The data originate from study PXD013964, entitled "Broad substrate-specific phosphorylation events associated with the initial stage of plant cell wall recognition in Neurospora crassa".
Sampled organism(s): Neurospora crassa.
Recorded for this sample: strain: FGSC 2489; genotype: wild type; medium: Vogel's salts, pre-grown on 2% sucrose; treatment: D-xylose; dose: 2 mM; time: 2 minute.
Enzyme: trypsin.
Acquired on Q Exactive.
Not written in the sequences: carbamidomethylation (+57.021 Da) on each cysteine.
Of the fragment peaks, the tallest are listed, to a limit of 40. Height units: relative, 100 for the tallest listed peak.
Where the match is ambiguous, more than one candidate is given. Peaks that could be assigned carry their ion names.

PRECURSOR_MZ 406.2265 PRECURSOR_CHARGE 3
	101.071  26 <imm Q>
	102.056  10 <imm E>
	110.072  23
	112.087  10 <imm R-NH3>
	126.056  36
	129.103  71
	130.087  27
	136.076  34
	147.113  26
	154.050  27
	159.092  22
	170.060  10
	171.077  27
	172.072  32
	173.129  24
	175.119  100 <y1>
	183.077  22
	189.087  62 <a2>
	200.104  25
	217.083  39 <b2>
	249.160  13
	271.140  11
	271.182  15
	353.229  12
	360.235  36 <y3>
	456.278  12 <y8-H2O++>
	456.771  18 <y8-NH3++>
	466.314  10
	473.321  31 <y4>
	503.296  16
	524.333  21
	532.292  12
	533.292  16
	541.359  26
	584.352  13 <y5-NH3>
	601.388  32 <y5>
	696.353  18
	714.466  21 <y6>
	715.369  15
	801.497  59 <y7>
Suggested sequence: SEAQSLQLGKR - very high, 99%
Modifications: none | Precursor error: +0.4 ppm | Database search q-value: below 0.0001 | Source protein: Eukaryotic translation initiation factor 5 (NCU00366, Q7RYU2) | Location: 205-215 | Stretches of unproven order: S1-E2, A3-Q4, G9-K10